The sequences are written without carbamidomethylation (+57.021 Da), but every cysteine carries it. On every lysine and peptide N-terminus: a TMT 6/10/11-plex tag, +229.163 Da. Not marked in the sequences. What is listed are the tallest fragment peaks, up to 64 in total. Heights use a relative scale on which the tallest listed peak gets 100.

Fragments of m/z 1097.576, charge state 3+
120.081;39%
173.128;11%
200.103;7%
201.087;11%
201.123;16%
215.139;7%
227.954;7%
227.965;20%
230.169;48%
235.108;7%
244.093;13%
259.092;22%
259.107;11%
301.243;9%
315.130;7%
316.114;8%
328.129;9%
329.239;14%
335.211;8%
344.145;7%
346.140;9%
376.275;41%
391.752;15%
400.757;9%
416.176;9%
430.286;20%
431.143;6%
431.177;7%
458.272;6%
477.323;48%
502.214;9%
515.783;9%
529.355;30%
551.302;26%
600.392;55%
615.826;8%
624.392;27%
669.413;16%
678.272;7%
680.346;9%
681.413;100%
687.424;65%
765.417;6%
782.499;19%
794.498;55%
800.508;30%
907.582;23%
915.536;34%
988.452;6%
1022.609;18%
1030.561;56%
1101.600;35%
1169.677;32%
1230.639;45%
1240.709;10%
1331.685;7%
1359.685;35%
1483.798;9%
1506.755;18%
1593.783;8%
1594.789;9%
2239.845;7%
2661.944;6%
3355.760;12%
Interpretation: VTVASIDDAEEFSLTDQAFDILGFTK
Confidence in the match: very strong
Close rivals: none found
Formula: C143[13C]8H234N30[15N]2O49 | Calculated mass: 3289.7012 Da | Share of listed intensity explained: 85% | Bonds covered: 23 of 25 | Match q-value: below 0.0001 | Organism: Drosophila melanogaster | Precursor neutral mass: 3289.706 Da
Peak labels: F immonium (120.081), internal TV-CO (173.128), internal QA (200.103), internal AE (201.087), internal TV (201.123), internal LT (215.139), tag ion (230.169), internal FS (235.108), internal DQ (244.093), internal EE (259.092), a1 (301.243), internal DQA (315.130), internal DAE (316.114), b1 (329.239), internal IDD (344.145), y1 (376.275), internal TDQA (416.176), b2 (430.286), internal DDAE (431.143), internal SIDD (431.177), y2 (477.323), b3 (529.355), b4 (600.392), y3 (624.392), b5-H2O (669.413), y4 (681.413), b5 (687.424), b6-H2O (782.499), y5 (794.498), b6 (800.508), y6 (907.582), b7 (915.536), y7 (1022.609), b8 (1030.561), b9 (1101.600), y8 (1169.677), b10 (1230.639), y9 (1240.709), a11 (1331.685), b11 (1359.685), y11 (1483.798), b12 (1506.755), b13 (1593.783), b13 isotope (1594.789)

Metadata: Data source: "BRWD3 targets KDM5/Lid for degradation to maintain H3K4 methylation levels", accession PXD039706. The sample was taken from Drosophila melanogaster. Sample conditions: material: embryos; time: 18-24 h after egg laying; extract: anti-HA immunoprecipitation; mixed conditions: BRWD3-HA IP and Oregon-R control IP, 3 replicates each. Proteins were digested with trypsin. MS instrument: Orbitrap Fusion | fragmentation: HCD.